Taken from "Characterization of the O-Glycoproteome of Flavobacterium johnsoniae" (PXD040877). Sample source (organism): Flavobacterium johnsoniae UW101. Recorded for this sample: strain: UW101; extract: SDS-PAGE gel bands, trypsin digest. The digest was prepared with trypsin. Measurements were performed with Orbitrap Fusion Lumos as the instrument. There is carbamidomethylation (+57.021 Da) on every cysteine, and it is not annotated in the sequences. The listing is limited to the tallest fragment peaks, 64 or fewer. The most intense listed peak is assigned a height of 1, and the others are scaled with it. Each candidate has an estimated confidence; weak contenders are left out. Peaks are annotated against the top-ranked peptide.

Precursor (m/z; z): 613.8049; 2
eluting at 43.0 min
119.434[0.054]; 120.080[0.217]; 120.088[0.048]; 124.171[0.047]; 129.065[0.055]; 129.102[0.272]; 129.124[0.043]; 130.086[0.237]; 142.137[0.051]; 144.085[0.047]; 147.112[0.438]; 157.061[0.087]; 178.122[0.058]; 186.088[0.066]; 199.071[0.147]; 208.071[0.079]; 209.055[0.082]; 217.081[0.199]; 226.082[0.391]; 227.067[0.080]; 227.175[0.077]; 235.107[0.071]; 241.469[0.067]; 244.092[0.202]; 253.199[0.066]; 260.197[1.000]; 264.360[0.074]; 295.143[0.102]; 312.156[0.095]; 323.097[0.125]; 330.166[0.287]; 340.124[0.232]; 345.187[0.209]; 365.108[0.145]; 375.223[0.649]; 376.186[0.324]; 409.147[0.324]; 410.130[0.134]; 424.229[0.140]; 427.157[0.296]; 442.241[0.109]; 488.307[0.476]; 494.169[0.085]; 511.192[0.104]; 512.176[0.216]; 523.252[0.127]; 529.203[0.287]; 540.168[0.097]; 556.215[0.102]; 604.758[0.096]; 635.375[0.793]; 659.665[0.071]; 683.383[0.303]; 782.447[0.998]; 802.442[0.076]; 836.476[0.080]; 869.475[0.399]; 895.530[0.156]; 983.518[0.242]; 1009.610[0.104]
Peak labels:
y1 +K	147.112
y2 +L	260.197
y3 +D	375.223
y4 +I	488.307
y5 +F	635.375
y6 +F	782.447
y7 +S	869.475
y8 +N	983.518
b2 +EN	244.092
y1-H2O	129.102
y1-NH3	130.086
b2-H2O	226.082
b2-NH3	227.067
b3-H2O	340.124
b4-H2O	427.157
int. SF	235.107
int. FF	295.143
int. FID	376.186
int. FFID	523.252
immonium F	120.080
Top candidate: ENNSFFIDLK, almost certain
PTMs: none
Error: -2.2 ppm
Intensity explained: 62%
Backbone bonds with an ion: 8 of 9
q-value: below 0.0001
Source protein: Uncharacterized protein (Fjoh_1439, A5FJZ9)
Protein positions: 135-144
Organism: Flavobacterium johnsoniae
Neutral mass: 1225.595 Da
Order taken from the database: E1-N2